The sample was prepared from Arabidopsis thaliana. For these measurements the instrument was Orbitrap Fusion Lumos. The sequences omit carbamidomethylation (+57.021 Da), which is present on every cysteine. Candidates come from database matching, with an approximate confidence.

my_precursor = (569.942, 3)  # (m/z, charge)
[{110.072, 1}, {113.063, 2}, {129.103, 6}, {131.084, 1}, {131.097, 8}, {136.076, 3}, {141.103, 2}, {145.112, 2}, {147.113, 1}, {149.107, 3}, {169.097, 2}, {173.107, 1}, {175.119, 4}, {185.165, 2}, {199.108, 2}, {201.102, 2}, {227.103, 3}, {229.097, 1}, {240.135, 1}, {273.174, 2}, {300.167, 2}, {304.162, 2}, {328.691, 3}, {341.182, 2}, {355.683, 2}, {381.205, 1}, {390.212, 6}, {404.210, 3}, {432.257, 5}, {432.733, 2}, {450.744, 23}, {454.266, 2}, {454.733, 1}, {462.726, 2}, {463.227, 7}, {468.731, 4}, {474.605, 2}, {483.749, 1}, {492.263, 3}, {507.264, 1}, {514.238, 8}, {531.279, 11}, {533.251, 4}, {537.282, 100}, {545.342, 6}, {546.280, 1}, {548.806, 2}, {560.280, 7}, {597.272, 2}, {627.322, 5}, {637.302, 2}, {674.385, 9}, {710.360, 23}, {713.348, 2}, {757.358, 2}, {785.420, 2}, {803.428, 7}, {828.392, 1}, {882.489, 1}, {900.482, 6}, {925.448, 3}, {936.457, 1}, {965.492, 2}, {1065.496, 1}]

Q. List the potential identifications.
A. ANRGDLT[+79.9663]PEELKER (confidence 0.99)

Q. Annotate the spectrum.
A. parent-H3PO4(3+) at 537.28, y7(2+) at 450.74, b7-H3PO4 at 710.36, y5 at 674.39, b5 at 514.24, y6 at 803.43, y4 at 545.34, y7 at 900.48, y3 at 432.26, b6 at 627.32, b9-H3PO4(2+) at 468.73, b10-H3PO4(2+) at 533.25, y1 at 175.12, y8-H3PO4(2+) at 492.26, b8-H3PO4(2+) at 404.21, y5-H2O(2+) at 328.69, int. PE at 227.10, y9-H3PO4(2+) at 548.81, y4(2+) at 273.17, y2 at 304.16, int. PE-CO at 199.11, b7-H3PO4(2+) at 355.68, y6-H2O at 785.42, b10-H3PO4 at 1065.50, b9-H3PO4 at 936.46

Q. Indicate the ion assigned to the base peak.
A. m/z 537.282: parent-H3PO4(3+), the whole peptide after loss of phosphoric acid.

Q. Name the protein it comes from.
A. Hsp70-Hsp90 organizing protein 1 (HOP1, Q9LNB6), residues 501 to 514; the same sequence is also encoded elsewhere (other genes: 1).

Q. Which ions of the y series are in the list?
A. y1, y2, y3, y4, y5, y6 and y7.

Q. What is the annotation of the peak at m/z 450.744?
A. What appears at m/z 450.744 is y7(2+), namely the last 7 residues (PEELKER), charge 2+.